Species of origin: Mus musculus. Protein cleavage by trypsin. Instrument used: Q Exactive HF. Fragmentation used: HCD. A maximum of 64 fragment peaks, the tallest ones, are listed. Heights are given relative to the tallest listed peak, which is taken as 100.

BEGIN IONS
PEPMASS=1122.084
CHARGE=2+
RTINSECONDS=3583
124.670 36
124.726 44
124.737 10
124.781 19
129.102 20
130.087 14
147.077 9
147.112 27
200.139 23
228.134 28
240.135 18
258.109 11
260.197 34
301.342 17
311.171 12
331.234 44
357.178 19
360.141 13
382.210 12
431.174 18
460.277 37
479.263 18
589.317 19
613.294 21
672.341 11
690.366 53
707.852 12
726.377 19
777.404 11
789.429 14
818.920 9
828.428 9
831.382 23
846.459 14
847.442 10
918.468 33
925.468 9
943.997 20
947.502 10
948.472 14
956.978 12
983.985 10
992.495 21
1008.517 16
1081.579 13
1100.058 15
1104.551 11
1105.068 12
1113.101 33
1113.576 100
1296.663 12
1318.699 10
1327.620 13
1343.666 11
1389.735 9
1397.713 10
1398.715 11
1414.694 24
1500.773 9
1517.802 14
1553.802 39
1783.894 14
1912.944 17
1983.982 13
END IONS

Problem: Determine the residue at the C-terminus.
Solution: Lysine, K.

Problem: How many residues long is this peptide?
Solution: Peptide length = 20 residues.

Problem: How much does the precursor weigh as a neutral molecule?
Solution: By the relation M = (m/z − 1.00728) × 2, M is 2242.153 Da.

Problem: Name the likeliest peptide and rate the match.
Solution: NLEQQIQARNTTGVTEEALK
Confidence: 99%

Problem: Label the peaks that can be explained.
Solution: 129.102 (y1-H2O); 130.087 (y1-NH3); 147.112 (y1); 200.139 (a2); 228.134 (b2); 258.109 (int. EQ); 260.197 (y2); 331.234 (y3); 357.178 (b3); 360.141 (int. TEE); 431.174 (int. TEEA); 460.277 (y4); 589.317 (y5); 613.294 (b5); 690.366 (y6); 726.377 (b6); 777.404 (b14²⁺); 789.429 (y7); 818.920 (b15-H2O²⁺); 846.459 (y8); 925.468 (b8); 943.997 (y17²⁺); 947.502 (y9); 948.472 (b17-NH3²⁺); 956.978 (b17²⁺); 983.985 (b18-NH3²⁺); 992.495 (b18²⁺); 1008.517 (y18²⁺); 1081.579 (b9); 1113.576 (p-NH3²⁺); 1296.663 (b11); 1318.699 (y12); 1389.735 (y13); 1397.713 (b12); 1398.715 (b12 isotope); 1500.773 (y14-NH3); 1517.802 (y14); 1553.802 (b14); 1783.894 (b16); 1912.944 (b17); 1983.982 (b18)